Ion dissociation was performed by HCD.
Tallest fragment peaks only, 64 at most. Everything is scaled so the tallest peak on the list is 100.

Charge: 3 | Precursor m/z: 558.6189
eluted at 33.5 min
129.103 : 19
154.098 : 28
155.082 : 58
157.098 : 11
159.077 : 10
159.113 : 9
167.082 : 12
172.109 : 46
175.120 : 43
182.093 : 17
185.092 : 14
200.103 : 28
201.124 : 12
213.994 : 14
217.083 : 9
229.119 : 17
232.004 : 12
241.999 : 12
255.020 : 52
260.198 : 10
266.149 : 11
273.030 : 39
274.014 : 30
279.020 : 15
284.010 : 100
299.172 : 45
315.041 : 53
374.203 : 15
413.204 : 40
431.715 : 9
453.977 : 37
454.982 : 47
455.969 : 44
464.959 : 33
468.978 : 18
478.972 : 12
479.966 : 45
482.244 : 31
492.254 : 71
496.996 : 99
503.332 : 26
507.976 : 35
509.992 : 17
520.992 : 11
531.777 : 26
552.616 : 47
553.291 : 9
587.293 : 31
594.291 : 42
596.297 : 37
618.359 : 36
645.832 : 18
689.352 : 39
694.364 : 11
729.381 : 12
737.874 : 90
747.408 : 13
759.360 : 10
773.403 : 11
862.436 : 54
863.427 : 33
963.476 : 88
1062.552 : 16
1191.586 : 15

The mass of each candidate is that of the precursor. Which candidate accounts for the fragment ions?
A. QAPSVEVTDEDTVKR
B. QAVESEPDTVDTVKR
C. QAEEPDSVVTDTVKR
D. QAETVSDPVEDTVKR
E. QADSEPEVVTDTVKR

A; QAPSVEVTDEDTVKR. Count the b and y ions that match: 18 for A, 7 for B, 6 for C, 8 for D and 6 for E.

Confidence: 99%
Identified fragments: 175.120: y1; 503.332: y4; 618.359: y5; 747.408: y6; 374.203: y6++; 862.436: y7; 431.715: y7++; 963.476: y8; 482.244: y8++; 1062.552: y9; 531.777: y9++; 1191.586: y10; 596.297: y10++; 645.832: y11++; 689.352: y12++; 737.874: y13++; 492.254: y13+++; 773.403: y14++; 200.103: b2; 729.381: y6-H2O; 587.293: y10-H2O++; 182.093: b2-H2O; 594.291: b6-H2O; 172.109: a2; 552.616: precursor-H2O+++; 157.098: internal-PS-CO; 167.082: internal-PS-H2O; 185.092: internal-PS; 201.124: internal-VT; 217.083: internal-TD; 229.119: internal-VE; 413.204: internal-PSVE